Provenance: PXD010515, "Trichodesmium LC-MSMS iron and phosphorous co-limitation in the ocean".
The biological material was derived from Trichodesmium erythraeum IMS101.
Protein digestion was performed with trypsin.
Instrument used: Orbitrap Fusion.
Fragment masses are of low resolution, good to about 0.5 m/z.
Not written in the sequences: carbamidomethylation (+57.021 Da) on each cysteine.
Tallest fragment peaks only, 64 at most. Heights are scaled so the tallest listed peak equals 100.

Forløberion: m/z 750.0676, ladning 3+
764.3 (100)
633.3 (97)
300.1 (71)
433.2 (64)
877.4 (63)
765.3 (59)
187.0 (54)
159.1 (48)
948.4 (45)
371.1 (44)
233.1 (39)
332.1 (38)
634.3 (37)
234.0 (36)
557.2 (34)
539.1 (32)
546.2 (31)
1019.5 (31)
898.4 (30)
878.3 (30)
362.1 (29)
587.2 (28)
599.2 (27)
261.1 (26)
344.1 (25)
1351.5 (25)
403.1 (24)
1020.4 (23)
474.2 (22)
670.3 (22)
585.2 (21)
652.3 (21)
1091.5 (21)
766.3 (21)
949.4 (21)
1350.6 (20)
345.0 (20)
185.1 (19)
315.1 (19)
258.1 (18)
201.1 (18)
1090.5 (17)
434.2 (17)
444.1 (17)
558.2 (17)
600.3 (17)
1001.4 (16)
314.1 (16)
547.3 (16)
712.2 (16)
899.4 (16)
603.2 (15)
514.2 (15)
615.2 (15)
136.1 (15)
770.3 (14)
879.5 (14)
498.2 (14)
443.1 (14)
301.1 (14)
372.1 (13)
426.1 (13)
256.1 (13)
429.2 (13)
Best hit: SVIAGEIVEPYAAALMSLAQSK (near certain)
Calculated monoisotopic mass: 2247.1821 Da
Precursor mass error: -0.5 ppm
Share of listed intensity explained: 64%
Protein: ATP synthase subunit delta (atpH, Q112Z5)
Position in protein: 2-23
Precursor neutral mass: 2247.181 Da
Stretches of unproven order: S1-V2, G5-E6, V8-E9, P10-Y11, S21-K22
What each peak is:
764.3 (100) = y7
633.3 (97) = y6
300.1 (71) = b3
433.2 (64) = y4
877.4 (63) = y8
765.3 (59) = y7 iso1
187.0 (54) = b2
159.1 (48) = a2
948.4 (45) = y9
371.1 (44) = b4
233.1 (39) = ?
332.1 (38) = ?
634.3 (37) = y6 iso1
234.0 (36) = y2
557.2 (34) = b6
539.1 (32) = ?
546.2 (31) = y5
1019.5 (31) = y10
898.4 (30) = b9
878.3 (30) = y8 iso1
362.1 (29) = y3
587.2 (28) = ?
599.2 (27) = ?
261.1 (26) = ?
344.1 (25) = y3-H2O
1351.5 (25) = ?
403.1 (24) = ?
1020.4 (23) = y10 iso1
474.2 (22) = ?
670.3 (22) = b7
585.2 (21) = ?
652.3 (21) = b7-H2O
1091.5 (21) = ?
766.3 (21) = ?
949.4 (21) = y9 iso1
1350.6 (20) = y13
345.0 (20) = ?
185.1 (19) = ?
315.1 (19) = ?
258.1 (18) = ?
201.1 (18) = ?
1090.5 (17) = y11
434.2 (17) = y4 iso1
444.1 (17) = ?
558.2 (17) = ?
600.3 (17) = ?
1001.4 (16) = y10-H2O
314.1 (16) = ?
547.3 (16) = ?
712.2 (16) = ?
899.4 (16) = b9 iso1
603.2 (15) = ?
514.2 (15) = ?
615.2 (15) = b12 2+ or y6-H2O
136.1 (15) = imm Y
770.3 (14) = ?
879.5 (14) = ?
498.2 (14) = ?
443.1 (14) = ?
301.1 (14) = ?
372.1 (13) = b4 iso1
426.1 (13) = ?
256.1 (13) = ?
429.2 (13) = ?